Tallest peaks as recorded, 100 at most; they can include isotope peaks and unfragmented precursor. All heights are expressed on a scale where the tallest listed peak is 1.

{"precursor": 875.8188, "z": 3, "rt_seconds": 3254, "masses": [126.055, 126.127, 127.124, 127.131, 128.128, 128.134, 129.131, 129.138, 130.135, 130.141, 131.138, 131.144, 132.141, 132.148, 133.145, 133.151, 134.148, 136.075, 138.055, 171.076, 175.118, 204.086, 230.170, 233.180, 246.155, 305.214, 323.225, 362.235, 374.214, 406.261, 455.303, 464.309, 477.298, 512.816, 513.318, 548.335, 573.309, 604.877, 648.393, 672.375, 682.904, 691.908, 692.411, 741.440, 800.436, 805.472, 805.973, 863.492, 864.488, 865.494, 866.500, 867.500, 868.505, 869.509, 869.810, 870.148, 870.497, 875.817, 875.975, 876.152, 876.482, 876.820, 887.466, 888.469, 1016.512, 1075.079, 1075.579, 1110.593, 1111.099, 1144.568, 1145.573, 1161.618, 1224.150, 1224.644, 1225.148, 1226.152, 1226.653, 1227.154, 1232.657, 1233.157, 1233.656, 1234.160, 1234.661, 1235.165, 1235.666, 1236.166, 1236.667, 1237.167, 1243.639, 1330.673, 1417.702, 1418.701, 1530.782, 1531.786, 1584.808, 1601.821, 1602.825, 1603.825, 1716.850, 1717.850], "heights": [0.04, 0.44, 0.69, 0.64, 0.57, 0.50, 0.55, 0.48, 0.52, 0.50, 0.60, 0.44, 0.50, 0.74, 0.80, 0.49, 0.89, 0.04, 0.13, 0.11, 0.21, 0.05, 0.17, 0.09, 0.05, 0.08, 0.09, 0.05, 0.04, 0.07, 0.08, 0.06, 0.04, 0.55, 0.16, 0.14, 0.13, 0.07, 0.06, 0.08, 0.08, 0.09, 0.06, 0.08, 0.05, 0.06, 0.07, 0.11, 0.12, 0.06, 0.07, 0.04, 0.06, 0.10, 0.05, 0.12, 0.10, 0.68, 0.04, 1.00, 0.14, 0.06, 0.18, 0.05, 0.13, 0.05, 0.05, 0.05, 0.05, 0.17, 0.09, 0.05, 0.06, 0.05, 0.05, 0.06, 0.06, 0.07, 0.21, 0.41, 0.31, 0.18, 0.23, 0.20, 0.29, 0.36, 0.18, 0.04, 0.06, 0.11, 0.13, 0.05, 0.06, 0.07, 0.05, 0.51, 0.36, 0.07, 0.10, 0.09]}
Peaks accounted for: 175.12 -> y1 +R, 246.16 -> y2 +A, 374.21 -> y3 +Q, 573.31 -> y5 +AQ, 672.38 -> y6 +V, 800.44 -> y7 +Q, 887.47 -> y8 +S, 1016.51 -> y9 +E, 1144.57 -> y10 +Q, 1243.64 -> y11 +V, 1330.67 -> y12 +S, 1417.70 -> y13 +S, 1530.78 -> y14 +L, 1601.82 -> y15 +A, 1716.85 -> y16 +D, 1075.08 -> y17++ +K(+304.21), 1110.59 -> y18++ +A, 406.26 -> b1 +(+304.21)-T, 477.30 -> b2 +A, 455.30 -> b3++ +K(+304.21), 512.82 -> b4++ +D, 548.34 -> b5++ +A, 604.88 -> b6++ +L, 648.39 -> b7++ +S, 691.91 -> b8++ +S, 741.44 -> b9++ +V, 805.47 -> b10++ +Q, 682.90 -> b8-H2O++, 869.81 -> prec-H2O+++, 870.15 -> prec-NH3+++, 875.82 -> prec+++, 305.21 -> intact tag, 126.13 -> reporter ion, 127.12 -> reporter ion, 127.13 -> reporter ion, 128.13 -> reporter ion, 128.13 -> reporter ion, 129.13 -> reporter ion, 129.14 -> reporter ion, 130.14 -> reporter ion, 130.14 -> reporter ion, 131.14 -> reporter ion, 131.14 -> reporter ion, 132.14 -> reporter ion, 132.15 -> reporter ion, 133.15 -> reporter ion, 133.15 -> reporter ion, 134.15 -> reporter ion, 513.32 -> b4++ isotope, 692.41 -> b8++ isotope, 805.97 -> b10++ isotope, 876.15 -> prec+++ isotope, 876.48 -> prec+++ 2nd isotope, 876.82 -> prec+++ 3rd isotope, 888.47 -> y8 isotope, 1075.58 -> y17++ isotope, 1111.10 -> y18++ isotope, 1145.57 -> y10 isotope, 1418.70 -> y13 isotope, 1531.79 -> y14 isotope, 1602.83 -> y15 isotope, 1603.83 -> y15 2nd isotope, 1717.85 -> y16 isotope
ID: (+304.21)-TAK(+304.21)DALSSVQESQVAQQAR
Probability: 0.99
Formula: C98[13C]14H191N29[15N]4O38; Monoisotopic mass: 2624.4379 Da; Error: -1.3 ppm; Matched intensity: 79%; Cleavages seen: 17 of 18; Source protein: Apolipoprotein C-III (APOC3, P02656); Organism: Homo sapiens; Order not shown by the fragments: A15-Q16

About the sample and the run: Sampled organism(s): Homo sapiens. Protease used: trypsin. The spectra come from Orbitrap Exploris 480, and fragmentation was by HCD.